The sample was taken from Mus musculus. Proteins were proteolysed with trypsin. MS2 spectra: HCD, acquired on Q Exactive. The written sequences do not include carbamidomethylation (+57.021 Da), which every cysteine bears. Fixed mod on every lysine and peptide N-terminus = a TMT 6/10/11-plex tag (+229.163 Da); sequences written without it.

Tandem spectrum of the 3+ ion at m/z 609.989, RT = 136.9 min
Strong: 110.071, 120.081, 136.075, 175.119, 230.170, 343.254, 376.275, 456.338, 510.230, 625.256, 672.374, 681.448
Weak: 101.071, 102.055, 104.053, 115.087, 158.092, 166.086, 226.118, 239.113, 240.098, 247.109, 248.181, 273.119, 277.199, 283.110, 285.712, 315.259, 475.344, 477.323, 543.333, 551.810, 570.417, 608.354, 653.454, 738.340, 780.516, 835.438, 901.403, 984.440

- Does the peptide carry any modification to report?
  Yes, report oxidation on M6.

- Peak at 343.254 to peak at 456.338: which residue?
  The gap equals 113.084 and corresponds to leucine or isoleucine (L/I), which has a residue mass of 113.084.

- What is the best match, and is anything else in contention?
  1. LLPQVM[+15.9949]YLDGYDR - 0.99

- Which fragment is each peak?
  Imm-Q = 101.071 | Imm-M = 104.053 | Imm-Y = 136.075 | y1-NH3+ = 158.092 | y1+ = 175.119 | internal-PQ = 226.118 | cleaved tag = 230.170 | internal-VM[+15.9949] = 247.109 | y2-NH3+ = 273.119 | a1+ = 315.259 | b1+ = 343.254 | b2+ = 456.338 | y4+ = 510.230 | y5+ = 625.256 | a4+ = 653.454 | b4+ = 681.448 | y6+ = 738.340 | b5+ = 780.516 | y7+ = 901.403 | y8-CH4SO+ = 984.440

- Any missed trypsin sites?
  Count: 0.

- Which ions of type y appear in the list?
  y1, y4, y5, y6 and y7.